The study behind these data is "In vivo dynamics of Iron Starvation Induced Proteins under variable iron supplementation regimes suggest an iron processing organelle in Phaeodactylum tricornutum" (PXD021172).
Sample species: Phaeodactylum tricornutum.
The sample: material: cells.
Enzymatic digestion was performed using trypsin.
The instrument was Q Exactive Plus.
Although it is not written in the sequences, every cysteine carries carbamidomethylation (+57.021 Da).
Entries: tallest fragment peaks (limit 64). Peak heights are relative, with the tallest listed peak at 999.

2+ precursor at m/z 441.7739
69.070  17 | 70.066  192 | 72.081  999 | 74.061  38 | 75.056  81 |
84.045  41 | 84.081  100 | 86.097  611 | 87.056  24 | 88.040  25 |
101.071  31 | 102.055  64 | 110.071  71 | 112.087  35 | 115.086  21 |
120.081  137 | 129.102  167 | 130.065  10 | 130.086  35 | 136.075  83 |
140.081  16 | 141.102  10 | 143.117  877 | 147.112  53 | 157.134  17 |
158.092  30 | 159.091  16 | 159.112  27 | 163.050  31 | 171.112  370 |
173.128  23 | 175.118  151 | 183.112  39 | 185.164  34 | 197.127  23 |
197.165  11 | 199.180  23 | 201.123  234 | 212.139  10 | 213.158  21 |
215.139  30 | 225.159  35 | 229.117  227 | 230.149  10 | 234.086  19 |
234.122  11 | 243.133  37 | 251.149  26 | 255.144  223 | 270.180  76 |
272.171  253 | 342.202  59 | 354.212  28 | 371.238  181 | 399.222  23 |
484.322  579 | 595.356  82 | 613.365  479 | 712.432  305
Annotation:
| m/z | ion |
|---|---|
| 175.118 | y1+ |
| 272.171 | y2+ |
| 371.238 | y3+ |
| 484.322 | y4+ |
| 613.365 | y5+ |
| 712.432 | y6+ |
| 171.112 | b2+ |
| 270.180 | b3+ |
| 399.222 | b4+ |
| 158.092 | y1-NH3+ |
| 255.144 | y2-NH3+ |
| 354.212 | y3-NH3+ |
| 595.356 | y5-H2O+ |
| 143.117 | a2+ |
| 185.164 | int. IV-CO |
| 197.127 | int. VP |
| 201.123 | int. VE-CO |
| 213.158 | int. IV |
| 215.139 | int. EI-CO |
| 229.117 | int. VE |
| 243.133 | int. EI |
| 342.202 | int. IVE |
| 70.066 | Imm-P |
| 72.081 | Imm-V |
| 84.045 | Imm-E-H2O |
| 86.097 | Imm-L/I |
| 102.055 | Imm-E |
| 112.087 | Imm-R-NH3 |
Sequences that fit:
1. GIVEIVPR | 0.99
Modified residues: none
Elemental formula: C40H71N11O11
Precursor mass error: -0.2 ppm
Intensity explained: 84%
Bonds covered: 6 of 7
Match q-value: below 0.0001
Protein: Bifunctional trehalose-6-phosphate synthase (TPS2, B7G836)
Location: 1041-1048
Neutral mass: 881.533 Da
Order taken from the database: G1-I2